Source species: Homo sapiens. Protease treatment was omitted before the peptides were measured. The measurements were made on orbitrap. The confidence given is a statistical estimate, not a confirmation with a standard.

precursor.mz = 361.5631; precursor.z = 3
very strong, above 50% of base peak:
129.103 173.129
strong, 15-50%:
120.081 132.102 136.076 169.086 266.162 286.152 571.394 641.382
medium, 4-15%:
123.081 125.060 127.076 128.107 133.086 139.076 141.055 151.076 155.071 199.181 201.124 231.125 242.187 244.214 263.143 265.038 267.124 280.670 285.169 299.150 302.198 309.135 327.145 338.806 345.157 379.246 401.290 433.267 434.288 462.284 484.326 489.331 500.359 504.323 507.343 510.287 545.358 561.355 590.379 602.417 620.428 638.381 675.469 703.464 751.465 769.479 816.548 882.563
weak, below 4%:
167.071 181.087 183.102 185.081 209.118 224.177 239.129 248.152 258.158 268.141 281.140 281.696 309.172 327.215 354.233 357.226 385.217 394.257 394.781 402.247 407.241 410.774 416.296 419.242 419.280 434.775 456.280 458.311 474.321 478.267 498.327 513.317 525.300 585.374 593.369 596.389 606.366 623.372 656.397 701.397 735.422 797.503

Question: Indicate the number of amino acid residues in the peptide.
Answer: Residue count: 9.

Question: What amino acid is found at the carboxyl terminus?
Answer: Leucine or isoleucine (L/I).

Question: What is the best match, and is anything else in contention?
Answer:
  SLIKHKIML | 0.99

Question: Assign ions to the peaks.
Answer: 132.102 is y1 +L | 263.143 is y2 +M | 504.323 is y4 +KI | 641.382 is y5 +H | 769.479 is y6 +K | 882.563 is y7 +I | 498.327 is y8^2 +L | 201.124 is b2 +SL | 354.233 is b6^2 | 410.774 is b7^2 +I | 433.267 is y7-NH3^2 | 561.355 is b5-H2O | 173.129 is a2 | 379.246 is internal IKH | 394.257 is internal KHK | 507.343 is internal IKHK | 510.287 is internal HKIM

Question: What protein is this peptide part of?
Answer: V-type proton ATPase catalytic subunit A (ATP6V1A, P38606), residues 160 to 168.

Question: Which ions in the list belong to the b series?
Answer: b2, b6 and b7.

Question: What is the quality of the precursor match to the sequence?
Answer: With a calculated m/z of 361.5633, the error comes to -0.6 ppm.

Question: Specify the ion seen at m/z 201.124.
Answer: The peak at m/z 201.124 is the ion b2, which here means the first 2 residues (SL), charge 1+.